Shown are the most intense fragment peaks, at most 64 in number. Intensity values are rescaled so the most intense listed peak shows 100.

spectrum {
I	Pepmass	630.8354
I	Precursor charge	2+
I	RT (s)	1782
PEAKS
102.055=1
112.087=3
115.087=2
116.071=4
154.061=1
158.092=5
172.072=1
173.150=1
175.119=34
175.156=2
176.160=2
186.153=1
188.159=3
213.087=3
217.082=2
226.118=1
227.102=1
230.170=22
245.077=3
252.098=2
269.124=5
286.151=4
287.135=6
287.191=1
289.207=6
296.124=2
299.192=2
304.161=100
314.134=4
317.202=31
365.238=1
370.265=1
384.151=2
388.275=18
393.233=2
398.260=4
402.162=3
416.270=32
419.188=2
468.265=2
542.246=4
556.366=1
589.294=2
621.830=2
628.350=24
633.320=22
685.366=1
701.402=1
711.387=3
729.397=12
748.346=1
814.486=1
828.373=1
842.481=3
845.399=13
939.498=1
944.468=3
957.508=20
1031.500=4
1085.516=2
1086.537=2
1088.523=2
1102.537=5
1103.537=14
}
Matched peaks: 175.12 (y1) | 304.16 (y2) | 419.19 (y3) | 633.32 (y5) | 748.35 (y6) | 845.40 (y7) | 944.47 (y8) | 317.20 (b1) | 416.27 (b2) | 628.35 (b4) | 729.40 (b5) | 842.48 (b6) | 957.51 (b7) | 158.09 (y1-NH3) | 286.15 (y2-H2O) | 287.14 (y2-NH3) | 402.16 (y3-NH3) | 828.37 (y7-NH3) | 398.26 (b2-H2O) | 711.39 (b5-H2O) | 939.50 (b7-H2O) | 289.21 (a1) | 388.28 (a2) | 701.40 (a5) | 814.49 (a6) | 621.83 (prec-H2O²⁺) | 213.09 (int(PD)) | 217.08 (int(DT)) | 245.08 (int(DE)) | 296.12 (int(PDT-H2O)) | 314.13 (int(PDT)) | 542.25 (int(PDTID)) | 102.06 (immonium E) | 112.09 (immonium R-NH3) | 230.17 (intact tag)
Suggested sequence: [+229.1629]-SVPDTIDER
Match confidence: 99%
Next best: -
Formula: C50[13C]4H90N13[15N]O20
Theoretical neutral mass: 1259.6560 Da
Error: +0.2 ppm
Matched intensity: 85%
Cleavages seen: 8 of 8
Termini: one end was not made by the enzyme
Order not fixed by the main ion series: none

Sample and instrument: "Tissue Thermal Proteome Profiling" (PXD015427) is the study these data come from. The material is from Rattus norvegicus. The protein sample was treated with trypsin for digestion. Fragmentation: HCD; instrument: Q Exactive.